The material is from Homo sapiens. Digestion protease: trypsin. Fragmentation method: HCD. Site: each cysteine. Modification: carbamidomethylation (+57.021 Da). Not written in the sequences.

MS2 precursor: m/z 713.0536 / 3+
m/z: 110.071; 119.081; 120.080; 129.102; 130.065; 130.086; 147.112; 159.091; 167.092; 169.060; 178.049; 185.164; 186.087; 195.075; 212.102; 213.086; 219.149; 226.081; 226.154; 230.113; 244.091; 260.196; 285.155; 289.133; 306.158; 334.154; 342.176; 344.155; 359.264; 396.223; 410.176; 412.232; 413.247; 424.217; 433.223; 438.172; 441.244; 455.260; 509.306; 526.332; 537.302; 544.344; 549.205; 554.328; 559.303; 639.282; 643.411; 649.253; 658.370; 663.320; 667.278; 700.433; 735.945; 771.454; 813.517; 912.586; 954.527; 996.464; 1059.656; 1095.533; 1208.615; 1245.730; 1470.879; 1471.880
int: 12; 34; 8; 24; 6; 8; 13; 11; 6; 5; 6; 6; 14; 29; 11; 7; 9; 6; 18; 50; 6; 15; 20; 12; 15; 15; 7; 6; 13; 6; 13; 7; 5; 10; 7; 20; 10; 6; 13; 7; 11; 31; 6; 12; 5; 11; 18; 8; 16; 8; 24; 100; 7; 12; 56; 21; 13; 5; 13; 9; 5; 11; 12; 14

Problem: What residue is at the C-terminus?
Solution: That is lysine (K).

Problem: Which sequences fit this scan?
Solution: TQNEGHPKWFVLGVGQVIK
ID confidence: secure
Alternatives: none found

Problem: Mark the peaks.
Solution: 147.112 -> y1 | 260.196 -> y2 | 359.264 -> y3 | 544.344 -> y5 | 643.411 -> y6 | 700.433 -> y7 | 813.517 -> y8 | 912.586 -> y9 | 1059.656 -> y10 | 1245.730 -> y11 | 1470.879 -> y13 | 735.945 -> y13++ | 954.527 -> y17++ | 230.113 -> b2 | 344.155 -> b3 | 667.278 -> b6 | 129.102 -> y1-H2O | 130.086 -> y1-NH3 | 212.102 -> b2-H2O | 213.086 -> b2-NH3 | 639.282 -> a6 | 186.087 -> int(GQ) | 226.081 -> int(NE-H2O) | 226.154 -> int(PK) | 244.091 -> int(NE) | 285.155 -> int(VGQ) | 306.158 -> int(WF-CO) | 334.154 -> int(WF) | 342.176 -> int(GVGQ) | 412.232 -> int(PKW) | 433.223 -> int(WFV) | 438.172 -> int(NEGH) | 559.303 -> int(PKWF) | 658.370 -> int(PKWFV) | 771.454 -> int(PKWFVL) | 110.071 -> imm. H | 120.080 -> imm. F | 159.091 -> imm. W | 1471.880 -> y13 13C

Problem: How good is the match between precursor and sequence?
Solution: With a calculated m/z of 713.0566, the error comes to -4.2 ppm.

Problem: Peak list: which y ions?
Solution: y1, y2, y3, y5, y6, y7, y8, y9, y10, y11, y13 and y17.

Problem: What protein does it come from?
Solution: Peptidyl-prolyl cis-trans isomerase FKBP7 (FKBP7, Q9Y680), residues 76 to 94.

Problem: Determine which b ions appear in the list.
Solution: b2, b3 and b6.